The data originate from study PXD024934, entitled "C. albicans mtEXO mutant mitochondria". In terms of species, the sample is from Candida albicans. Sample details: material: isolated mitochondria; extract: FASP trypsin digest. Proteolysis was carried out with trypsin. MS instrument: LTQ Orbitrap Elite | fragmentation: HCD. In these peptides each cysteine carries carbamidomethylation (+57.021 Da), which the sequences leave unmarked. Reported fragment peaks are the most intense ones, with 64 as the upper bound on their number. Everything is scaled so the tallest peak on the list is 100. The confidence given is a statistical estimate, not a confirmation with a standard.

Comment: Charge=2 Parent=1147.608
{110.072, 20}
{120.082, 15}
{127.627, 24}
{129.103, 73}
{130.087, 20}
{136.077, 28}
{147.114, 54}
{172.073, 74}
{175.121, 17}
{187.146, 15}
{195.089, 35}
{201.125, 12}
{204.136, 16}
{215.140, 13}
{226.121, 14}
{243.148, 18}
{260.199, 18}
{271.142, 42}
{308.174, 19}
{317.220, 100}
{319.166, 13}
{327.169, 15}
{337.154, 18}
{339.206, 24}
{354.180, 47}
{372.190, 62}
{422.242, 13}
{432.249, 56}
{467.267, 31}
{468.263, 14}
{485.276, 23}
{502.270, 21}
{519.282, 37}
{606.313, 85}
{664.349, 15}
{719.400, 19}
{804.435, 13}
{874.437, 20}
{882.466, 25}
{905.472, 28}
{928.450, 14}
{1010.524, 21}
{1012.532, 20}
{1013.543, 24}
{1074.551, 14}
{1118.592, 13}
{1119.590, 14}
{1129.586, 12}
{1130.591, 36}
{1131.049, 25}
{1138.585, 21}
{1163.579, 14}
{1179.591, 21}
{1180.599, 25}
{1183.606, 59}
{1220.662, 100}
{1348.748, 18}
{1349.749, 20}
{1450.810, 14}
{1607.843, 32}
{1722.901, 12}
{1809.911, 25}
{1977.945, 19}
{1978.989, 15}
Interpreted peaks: y1 +K (147.114), y2 +L (260.199), y3 +G (317.220), y4 +N[Deamidated] (432.249), y5 +S (519.282), y6 +S (606.313), y7 +I (719.400), y8 +Y (882.466), y9 +Q (1010.524), y11 +PI (1220.662), y12 +K (1348.748), y15++ +GTT (804.435), y16 +D (1722.901), y17++ +S (905.472), y19++ +TL (1012.532), b2 +GN (172.073), b3 +V (271.142), b4 +T (372.190), b5 +L (485.276), b11 (1074.551), y1-H2O (129.103), y1-NH3 (130.087), b4-H2O (354.180), b5-H2O (467.267), b10-H2O (928.450), a3 (243.148), int. TL-CO (187.146), int. VT (201.125), int. TL (215.140), int. PIQ (339.206), int. PIQY (502.270), immonium Y (136.077), y12 iso1 (1349.749)
Matches:
1. GNVTLSDGTTKPIQYISSN[Deamidated]GLK [0.99]
Modifications: deamidation on N19
Chemical formula: C99H164N26O36
Calculated monoisotopic mass: 2293.1802 Da
Intensity explained: 65%
Bond coverage: 17 of 21
Stretches of unproven order: G1-N2, G8-T10, P12-I13